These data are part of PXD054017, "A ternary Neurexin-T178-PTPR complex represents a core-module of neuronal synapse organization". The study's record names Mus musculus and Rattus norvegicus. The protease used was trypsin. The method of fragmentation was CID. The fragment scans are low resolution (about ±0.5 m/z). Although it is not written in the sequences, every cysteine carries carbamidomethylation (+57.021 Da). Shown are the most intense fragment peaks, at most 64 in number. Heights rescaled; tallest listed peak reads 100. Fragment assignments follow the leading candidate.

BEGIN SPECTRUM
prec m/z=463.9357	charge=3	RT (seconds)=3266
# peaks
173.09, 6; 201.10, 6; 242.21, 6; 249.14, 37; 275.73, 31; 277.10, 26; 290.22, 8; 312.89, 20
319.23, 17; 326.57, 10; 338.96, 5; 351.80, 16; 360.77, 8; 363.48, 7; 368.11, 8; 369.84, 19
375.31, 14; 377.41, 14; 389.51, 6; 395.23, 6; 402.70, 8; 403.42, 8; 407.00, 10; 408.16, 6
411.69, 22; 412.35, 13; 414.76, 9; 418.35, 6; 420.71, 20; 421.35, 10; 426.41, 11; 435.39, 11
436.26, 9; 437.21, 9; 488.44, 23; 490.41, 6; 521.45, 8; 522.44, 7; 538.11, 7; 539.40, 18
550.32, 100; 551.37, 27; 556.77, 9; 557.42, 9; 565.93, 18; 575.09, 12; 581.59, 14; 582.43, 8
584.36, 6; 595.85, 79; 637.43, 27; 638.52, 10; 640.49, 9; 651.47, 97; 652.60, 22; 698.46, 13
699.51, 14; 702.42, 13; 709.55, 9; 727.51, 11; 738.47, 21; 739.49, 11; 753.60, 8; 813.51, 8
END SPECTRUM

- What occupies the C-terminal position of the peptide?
  Arginine (R)

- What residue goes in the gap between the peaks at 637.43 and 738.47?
  Gap: 101.04 | Match: threonine (T) | Residue mass: 101.05

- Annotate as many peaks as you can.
  b2 242.21
y4^2+ 275.73
y6-H2O^2+ 360.77
y6^2+ 369.84
b7^2+ 377.41
b4 or y7^2+ 426.41
b5-H2O 521.45
b5 539.40
y4 550.32
y4 isotope 551.37
y10^2+ 575.09
y5 637.43
y5 isotope 638.52
y6 738.47
y6 isotope 739.49
b7 753.60

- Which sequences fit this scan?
  LKSPLITSPMFR [99%]

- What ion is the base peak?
  m/z 550.32 = y4; the last 4 residues (PMFR), charge 1+.